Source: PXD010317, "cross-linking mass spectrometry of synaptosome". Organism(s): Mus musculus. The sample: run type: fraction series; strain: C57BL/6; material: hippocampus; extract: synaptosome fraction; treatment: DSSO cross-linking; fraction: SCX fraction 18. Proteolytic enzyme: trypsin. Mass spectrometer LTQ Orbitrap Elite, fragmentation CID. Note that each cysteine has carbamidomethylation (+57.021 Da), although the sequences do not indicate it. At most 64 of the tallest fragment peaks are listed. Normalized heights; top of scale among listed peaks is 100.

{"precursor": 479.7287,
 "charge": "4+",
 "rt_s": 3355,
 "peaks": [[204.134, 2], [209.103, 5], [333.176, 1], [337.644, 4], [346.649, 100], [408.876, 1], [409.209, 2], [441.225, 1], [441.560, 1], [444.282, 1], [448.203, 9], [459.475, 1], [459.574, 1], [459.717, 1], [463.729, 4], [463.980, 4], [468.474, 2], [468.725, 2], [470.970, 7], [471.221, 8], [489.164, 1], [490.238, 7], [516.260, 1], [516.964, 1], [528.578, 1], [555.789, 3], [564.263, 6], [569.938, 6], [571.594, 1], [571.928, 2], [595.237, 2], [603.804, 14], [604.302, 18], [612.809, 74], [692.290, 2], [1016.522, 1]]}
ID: AHPGPVVHISDNPM[Oxidation]DEGK [90%]
Modified residues: oxidation on M14
Molecular formula: C81H126N24O28S
Calculated monoisotopic mass: 1914.8894 Da
Precursor mass error: -1.9 ppm
Intensity explained: 89%
Bonds covered: 7 of 17
Protein match: Syntaxin-binding protein 5 (Stxbp5, Q8K400)
Taxon: Mus musculus
Measured neutral mass: 1914.886 Da
Order taken from the database: A1-H2, P3-D11, G17-K18
Ion assignments: 204.13 y2; 333.18 y3; 448.20 y4; 595.24 y5; 692.29 y6; 346.65 y6^2+; 569.94 y16^3+; 209.10 b2; 555.79 b11^2+; 612.81 b12^2+; 408.88 b12^3+; 441.23 b13^3+; 490.24 b14^3+; 528.58 b15^3+; 571.59 b16^3+; 337.64 y6-H2O^2+; 603.80 b12-H2O^2+; 604.30 b12-NH3^2+; 463.73 precursor-CH4SO^4+; 489.16 PM[Oxidation]DE internal; 409.21 b12^3+ 13C; 441.56 b13^3+ 13C; 463.98 precursor-CH4SO^4+ 13C; 571.93 b16^3+ 13C